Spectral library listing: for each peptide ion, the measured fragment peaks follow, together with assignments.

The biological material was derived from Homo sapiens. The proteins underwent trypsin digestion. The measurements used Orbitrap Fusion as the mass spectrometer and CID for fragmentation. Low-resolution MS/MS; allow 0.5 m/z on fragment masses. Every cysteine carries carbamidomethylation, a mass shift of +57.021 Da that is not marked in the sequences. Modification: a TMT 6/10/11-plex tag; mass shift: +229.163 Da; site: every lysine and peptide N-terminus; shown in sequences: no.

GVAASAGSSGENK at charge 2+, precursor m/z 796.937
230.1 14
287.2 16 b1
358.2 22 a2 or y1-18
376.4 18 y1
385.1 7
386.3 43 b2
429.3 9 a3
457.4 53 b3
458.2 7 b3 isotope
473.3 6 y2-17
490.4 45 y2
500.3 10 a4
528.4 55 b4
615.4 41 b5
616.4 7 b5 isotope
619.4 8 y3
658.4 10 y4-18 or a6
668.5 15 b6-18
676.4 22 y4
686.4 29 b6
717.5 11
718.4 13
719.4 13
743.5 16 b7
763.6 45 y5
764.6 85
765.6 16
770.0 8
772.7 9
773.7 9
774.5 8
776.5 11
778.7 38
779.5 22
782.1 13
785.5 8
788.1 100 prec-18^2
789.0 9
830.4 21 b8
850.4 19 y6
907.5 53 y7
908.5 16 y7 isotope
917.5 13 b9
978.5 39 y8
979.5 9 y8 isotope
1065.5 64 y9
1066.5 15 y9 isotope
1103.5 38 b11
1104.5 7 b11 isotope
1118.5 6 y10-18
1136.6 48 y10
1137.6 10 y10 isotope
1207.6 50 y11
1208.7 15 y11 isotope
1217.6 15 b12
1218.6 14 b12 isotope
1235.6 12
1306.7 8 y12
1363.7 19
1434.8 50
1435.8 46
1436.8 18
1437.7 32
1438.8 13
Probability: 0.99

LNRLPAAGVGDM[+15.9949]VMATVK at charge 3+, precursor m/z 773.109
376.3 11 y1
475.4 5 y2
504.4 3
505.3 2
511.9 2
561.6 3
576.4 9 y3
577.4 3 y3 isotope
633.8 5
634.6 2
646.9 2
647.6 45 y4 or b11^2
648.5 5
651.5 3
688.9 2
690.6 4
691.4 2
721.1 12 b12^2
721.9 2
722.6 2
726.6 2 b4
732.1 2
738.5 14
739.4 4
740.3 2
741.2 8
743.1 2
746.2 6
747.3 2
752.0 100
753.1 6
754.7 6
755.4 7
756.6 5
757.5 2
760.7 3
761.7 2
764.0 2
778.6 6 y5
790.2 4
791.0 3
804.2 5
809.5 3
810.5 3
825.2 2
833.7 2
836.1 9 b14^2
837.0 2
839.6 5
871.7 5
877.5 3 y6
881.1 2
907.3 3
913.2 4
948.2 2
960.6 5
962.7 3
971.6 5 b17^2
1024.5 6 y7
1025.6 3 y7 isotope
1048.4 3
1049.5 2
1080.4 6
1081.3 5
Probability: 0.99

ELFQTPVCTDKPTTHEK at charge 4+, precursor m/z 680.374
230.2 6
321.8 7 y3^2
374.3 5
376.3 11 y1
401.7 5
416.0 14
424.9 8 b5^2
427.8 10
433.8 89
434.9 4
464.3 9
471.4 16 y6^2
472.4 18 b2
473.4 6 b2 isotope
505.4 23 y2
506.4 7 y2 isotope
553.3 6
559.3 15 y10^3
573.2 5
618.8 24
619.5 10 b3
620.4 6
624.6 100 y12^3
625.6 15
642.5 8 y3
643.5 5 y3 isotope
649.7 18
650.5 18
654.0 5
658.3 30 y13^3
667.2 5
669.7 12
671.7 27
672.5 5
707.7 13 y8^2
739.0 10 b15^3
743.5 5 y4
747.4 26 b4
748.4 13 b4 isotope
758.0 33 y9^2
759.0 10
782.1 9
804.5 7
830.5 10 b5-18
831.5 5
838.2 60 y10^2
839.1 21
848.5 57 b5
849.4 27 b5 isotope
850.5 7
854.4 7
887.7 15 y11^2
889.7 16 b11^2
927.3 5
936.3 79 y12^2
937.3 17
941.5 10 y6
942.6 6 y6 isotope
986.8 7 y13^2
1039.5 8 b14^2
1044.6 10 b7
1045.6 5 b7 isotope
1420.7 11 b10
1421.7 7 b10 isotope
Probability: 0.99